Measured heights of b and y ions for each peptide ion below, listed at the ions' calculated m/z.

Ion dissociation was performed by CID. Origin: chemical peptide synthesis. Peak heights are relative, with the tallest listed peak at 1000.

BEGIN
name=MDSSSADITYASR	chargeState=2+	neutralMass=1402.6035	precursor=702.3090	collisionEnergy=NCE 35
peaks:
247.075  93 = b2 | 262.151  109 = y2 | 333.188  190 = y3 | 334.107  89 = b3 | 413.209  12 = y7^2 | 421.139  44 = b4 | 492.243  10 = y9^2 | 496.251  358 = y4 | 508.171  66 = b5 | 535.759  7 = y10^2 |
579.208  226 = b6 | 579.275  226 = y11^2 | 597.299  1000 = y5 | 636.789  60 = y12^2 | 694.235  418 = b7 | 710.383  252 = y6 | 807.319  293 = b8 | 825.410  733 = y7 | 896.447  448 = y8 | 908.367  211 = b9 |
983.479  414 = y9 | 1070.511  182 = y10 | 1071.430  171 = b10 | 1142.467  67 = b11 | 1157.543  260 = y11 | 1229.499  46 = b12 | 1272.570  76 = y12
END

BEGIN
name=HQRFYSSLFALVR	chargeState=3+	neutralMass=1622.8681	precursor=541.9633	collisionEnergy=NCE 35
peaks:
175.119  64 = y1 | 194.139  1 = y3^2 | 211.617  25 = b3^2 | 229.658  5 = y4^2 | 266.125  21 = b2 | 274.187  46 = y2 | 285.151  24 = b4^2 | 303.192  45 = y5^2 | 359.734  13 = y6^2 | 366.682  96 = b5^2 |
387.271  246 = y3 | 403.250  6 = y7^2 | 422.226  28 = b3 | 446.766  26 = y8^2 | 458.309  546 = y4 | 510.257  379 = b8^2 | 583.791  174 = b9^2 | 601.832  26 = y10^2 | 605.377  887 = y5 | 619.309  187 = b10^2 |
675.851  153 = b11^2 | 679.883  272 = y11^2 | 718.461  146 = y6 | 725.385  71 = b12^2 | 732.358  48 = b5 | 743.912  1000 = y12^2 | 805.493  116 = y7 | 819.390  22 = b6 | 892.525  89 = y8 | 906.422  56 = b7 |
1019.506  92 = b8 | 1055.588  12 = y9 | 1166.574  3 = b9 | 1202.657  9 = y10 | 1237.611  3 = b10 | 1350.695  1 = b11
END

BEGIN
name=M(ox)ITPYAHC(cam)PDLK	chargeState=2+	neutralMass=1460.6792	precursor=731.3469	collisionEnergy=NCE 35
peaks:
260.197  318 = y2 | 261.127  231 = b2 | 362.174  304 = b3 | 375.224  28 = y3 | 385.187  66 = y6^2 | 415.697  33 = b7^2 | 459.227  9 = b4 | 472.277  203 = y4 | 544.239  16 = b9^2 | 550.763  308 = y9^2 |
601.287  590 = y10^2 | 601.752  590 = b10^2 | 622.291  79 = b5 | 632.307  244 = y5 | 658.294  202 = b11^2 | 693.328  94 = b6 | 769.366  168 = y6 | 830.387  99 = b7 | 840.403  172 = y7 | 990.417  187 = b8 |
1003.467  57 = y8 | 1087.470  32 = b9 | 1100.519  1000 = y9 | 1201.567  168 = y10 | 1202.497  776 = b10 | 1314.651  37 = y11 | 1315.581  148 = b11
END

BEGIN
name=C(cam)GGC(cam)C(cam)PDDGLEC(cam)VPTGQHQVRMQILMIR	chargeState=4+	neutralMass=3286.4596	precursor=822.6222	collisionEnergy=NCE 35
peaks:
275.081  7 = b3 | 288.203  10 = y2 | 323.209  2 = y5^2 | 354.209  6 = y8^3 | 387.232  6 = y9^3 | 387.239  6 = y6^2 | 419.243  6 = y3 | 435.112  25 = b4 | 475.604  7 = y11^3 | 518.290  11 = y12^3 |
532.328  18 = y4 | 537.297  13 = y13^3 | 570.980  15 = y14^3 | 580.344  15 = y9^2 | 595.142  69 = b5 | 603.331  199 = y15^3 | 636.354  56 = y16^3 | 644.373  34 = y10^2 | 645.412  52 = y5 | 689.697  38 = y17^3 |
692.195  31 = b6 | 712.902  44 = y11^2 | 732.711  68 = y18^3 | 770.406  53 = y19^3 | 773.470  50 = y6 | 776.932  58 = y12^2 | 789.413  71 = y20^3 | 795.326  109 = b21^3 | 805.443  165 = y13^2 | 807.222  148 = b7 |
827.756  7 = y21^3 | 898.449  205 = y23^3 | 904.493  1000 = y15^2 | 904.511  1000 = y7 | 919.387  20 = b24^3 | 922.249  39 = b8 | 951.792  54 = y24^3 | 954.027  116 = y16^2 | 957.082  23 = b25^3 | 979.270  55 = b9 |
1000.762  32 = b26^3 | 1000.871  32 = b18^2 | 1005.136  32 = y25^3 | 1034.042  122 = y17^2 | 1043.150  8 = y27^3 | 1060.612  85 = y8 | 1064.901  10 = b19^2 | 1092.354  65 = b10 | 1098.564  35 = y18^2 | 1114.435  18 = b20^2 |
1159.680  11 = y9 | 1183.616  8 = y20^2 | 1192.485  12 = b21^2 | 1221.397  41 = b11 | 1241.130  13 = y21^2 | 1287.739  4 = y10 | 1298.643  5 = y22^2 | 1322.035  6 = b23^2 | 1378.577  2 = b24^2 | 1381.428  38 = b12 |
1424.798  1 = y11 | 1435.119  9 = b25^2 | 1480.496  25 = b13 | 1863.677  2 = b17
END

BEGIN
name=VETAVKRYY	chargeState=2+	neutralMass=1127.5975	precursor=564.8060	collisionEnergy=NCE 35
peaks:
182.081  14 = y1 | 229.118  101 = b2 | 315.174  7 = y4^2 | 330.166  46 = b3 | 345.145  34 = y2 | 364.708  70 = y5^2 | 392.737  20 = b7^2 | 400.227  46 = y6^2 | 401.203  60 = b4 | 450.751  1000 = y7^2 |
474.269  72 = b8^2 | 500.271  26 = b5 | 501.246  152 = y3 | 515.272  193 = y8^2 | 628.366  8 = b6 | 629.341  294 = y4 | 728.409  234 = y5 | 784.468  46 = b7 | 799.446  155 = y6 | 900.494  251 = y7 |
947.531  13 = b8 | 1029.536  12 = y8
END

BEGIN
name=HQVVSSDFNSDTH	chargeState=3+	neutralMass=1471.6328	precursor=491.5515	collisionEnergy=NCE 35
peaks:
156.077  60 = y1 | 183.100  35 = b3^2 | 230.095  10 = y4^2 | 232.634  30 = b4^2 | 257.124  61 = y2 | 266.125  15 = b2 | 276.150  168 = b5^2 | 287.117  120 = y5^2 | 319.666  38 = b6^2 | 360.651  467 = y6^2 |
365.193  60 = b3 | 372.151  148 = y3 | 377.180  220 = b7^2 | 418.164  212 = y7^2 | 450.714  546 = b8^2 | 459.183  663 = y4 | 461.680  161 = y8^2 | 464.262  625 = b4 | 505.197  59 = y9^2 | 507.736  108 = b9^2 |
551.252  566 = b10^2 | 551.294  566 = b5 | 573.226  950 = y5 | 608.765  34 = b11^2 | 638.326  160 = b6 | 659.289  44 = b12^2 | 720.295  280 = y6 | 753.353  1000 = b7 | 835.322  25 = y7 | 900.421  79 = b8 |
922.354  16 = y8 | 1009.386  18 = y9
END

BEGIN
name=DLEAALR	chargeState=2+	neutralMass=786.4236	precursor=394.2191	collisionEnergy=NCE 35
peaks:
175.119  44 = y1 | 215.642  1 = y4^2 | 229.118  502 = b2 | 280.164  22 = y5^2 | 288.203  73 = y2 | 336.706  16 = y6^2 | 358.161  237 = b3 | 359.240  224 = y3 | 429.198  93 = b4 | 430.277  551 = y4 |
500.235  46 = b5 | 559.320  1000 = y5 | 613.319  26 = b6 | 672.404  1 = y6
END

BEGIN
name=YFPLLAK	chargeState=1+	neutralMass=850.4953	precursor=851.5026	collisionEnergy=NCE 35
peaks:
311.139  43 = b2 | 331.234  116 = y3 | 408.192  35 = b3 | 444.318  28 = y4 | 521.276  144 = b4 | 541.371  1000 = y5 | 634.360  379 = b5 | 688.439  63 = y6 | 705.397  458 = b6
END

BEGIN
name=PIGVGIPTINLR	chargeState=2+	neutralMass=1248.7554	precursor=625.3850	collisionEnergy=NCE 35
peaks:
175.119  1 = y1 | 211.144  46 = b2 | 268.166  61 = b3 | 288.203  2 = y2 | 357.219  4 = y6^2 | 367.234  118 = b4 | 402.246  23 = y3 | 413.761  3 = y7^2 | 424.255  73 = b5 | 442.272  1 = y8^2 |
491.806  4 = y9^2 | 515.330  8 = y4 | 520.317  19 = y10^2 | 537.340  539 = b6 | 576.859  10 = y11^2 | 616.378  91 = y5 | 634.392  3 = b7 | 713.430  1000 = y6 | 735.440  3 = b8 | 826.515  67 = y7 |
848.524  12 = b9 | 883.536  437 = y8 | 962.567  3 = b10 | 982.604  42 = y9 | 1039.626  242 = y10 | 1075.651  5 = b11 | 1152.710  7 = y11
END

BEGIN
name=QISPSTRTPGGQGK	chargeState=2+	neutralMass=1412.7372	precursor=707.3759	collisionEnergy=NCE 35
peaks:
204.134  23 = y2 | 242.150  75 = b2 | 329.182  68 = b3 | 332.193  18 = y3 | 389.214  21 = y4 | 426.235  5 = b4 | 446.236  25 = y5 | 451.246  2 = y9^2 | 494.762  10 = y10^2 | 543.289  711 = y6 |
586.805  1000 = y12^2 | 605.812  37 = b12^2 | 614.314  6 = b6 | 634.323  262 = b13^2 | 643.347  144 = y13^2 | 644.336  120 = y7 | 770.416  48 = b7 | 800.437  41 = y8 | 871.463  175 = b8 | 901.485  54 = y9 |
968.516  6 = b9 | 1025.537  17 = b10 | 1082.559  36 = b11 | 1085.570  407 = y11 | 1172.602  412 = y12 | 1210.617  65 = b12 | 1267.639  18 = b13 | 1285.686  28 = y13
END